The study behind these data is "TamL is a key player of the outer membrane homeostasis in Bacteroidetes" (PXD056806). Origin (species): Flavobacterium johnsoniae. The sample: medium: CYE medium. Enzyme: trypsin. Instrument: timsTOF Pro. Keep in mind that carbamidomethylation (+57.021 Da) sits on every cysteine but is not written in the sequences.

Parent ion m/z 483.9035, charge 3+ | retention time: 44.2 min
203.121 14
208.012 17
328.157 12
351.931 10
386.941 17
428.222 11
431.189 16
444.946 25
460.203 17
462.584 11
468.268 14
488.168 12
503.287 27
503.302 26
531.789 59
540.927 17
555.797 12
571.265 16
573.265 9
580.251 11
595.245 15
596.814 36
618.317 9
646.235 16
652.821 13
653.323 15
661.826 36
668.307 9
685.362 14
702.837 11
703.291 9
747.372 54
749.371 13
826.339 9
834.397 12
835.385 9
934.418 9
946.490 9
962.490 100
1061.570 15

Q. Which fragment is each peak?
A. y4 (503.30); y10(2+) (596.81); y5 (618.32); y11-NH3(2+) (652.82); y11-NH3(2+) iso1 (653.32); y6 (747.37); y8 (962.49); y9 (1061.57)

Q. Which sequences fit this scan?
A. GAEMVSKEDWGLK 99%

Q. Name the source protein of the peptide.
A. Small ribosomal subunit protein bS6 (rpsF, A5FE77), residues 34 to 46.